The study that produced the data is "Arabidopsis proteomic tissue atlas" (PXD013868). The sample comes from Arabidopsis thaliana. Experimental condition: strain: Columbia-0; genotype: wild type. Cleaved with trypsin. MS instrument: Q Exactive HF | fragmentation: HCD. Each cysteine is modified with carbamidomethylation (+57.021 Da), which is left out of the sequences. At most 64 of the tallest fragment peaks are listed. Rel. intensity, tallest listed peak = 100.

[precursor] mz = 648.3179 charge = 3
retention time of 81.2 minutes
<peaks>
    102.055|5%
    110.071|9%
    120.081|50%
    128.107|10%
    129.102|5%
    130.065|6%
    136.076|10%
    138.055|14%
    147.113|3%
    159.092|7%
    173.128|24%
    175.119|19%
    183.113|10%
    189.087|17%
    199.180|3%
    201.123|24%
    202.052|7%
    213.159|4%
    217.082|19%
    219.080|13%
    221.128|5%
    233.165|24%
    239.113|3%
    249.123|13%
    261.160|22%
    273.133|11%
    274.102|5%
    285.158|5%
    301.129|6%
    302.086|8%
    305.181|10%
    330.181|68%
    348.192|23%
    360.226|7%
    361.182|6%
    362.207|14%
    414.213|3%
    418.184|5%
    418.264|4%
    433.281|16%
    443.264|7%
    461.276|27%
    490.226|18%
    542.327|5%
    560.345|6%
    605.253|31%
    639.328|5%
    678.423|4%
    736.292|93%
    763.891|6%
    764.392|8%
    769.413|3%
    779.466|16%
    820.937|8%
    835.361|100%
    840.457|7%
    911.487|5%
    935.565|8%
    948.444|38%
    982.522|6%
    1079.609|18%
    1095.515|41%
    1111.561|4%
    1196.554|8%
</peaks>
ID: AM[+15.9949]LGQWEEAAADLHVASK
ID confidence: 90%
Other contenders: none
Mods: oxidation on M2
Chemical formula: C84H131N23O28S
Monoisotopic mass: 1941.9255 Da
Precursor error: +3.3 ppm
Matched intensity: 8%
Backbone bonds with an ion: 8 of 17
Stretches of unproven order: A1-M2, L3-E7, D12-V15, A16-S17
Ions assigned: 219.080 (b2) | 305.181 (y3) | 110.071 (immonium H) | 159.092 (immonium W) | 840.457 (y8) | 982.522 (y10) | 129.102 (y1-18) | 102.055 (immonium E) | 911.487 (y9) | 1111.561 (y11) | 147.113 (y1) | 769.413 (y7)